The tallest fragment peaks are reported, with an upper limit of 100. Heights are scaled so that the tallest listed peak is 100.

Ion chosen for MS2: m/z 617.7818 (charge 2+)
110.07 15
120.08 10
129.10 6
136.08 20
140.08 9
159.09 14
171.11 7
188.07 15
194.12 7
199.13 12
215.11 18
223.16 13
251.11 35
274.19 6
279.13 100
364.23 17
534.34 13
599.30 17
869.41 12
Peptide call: HIIVAC[+45.9877]EGSPY, 75%
Identified fragments: 110.07 -> immonium H | 136.08 -> immonium Y | 171.11 -> internal-VA | 223.16 -> a2 | 279.13 -> y2 | 364.23 -> b3 | 534.34 -> b5 | 869.41 -> b8

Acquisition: Species: Homo sapiens. The sample: material: amniotic fluid. Protease used: trypsin. The experiment used Orbitrap Exploris 480 as its mass spectrometer.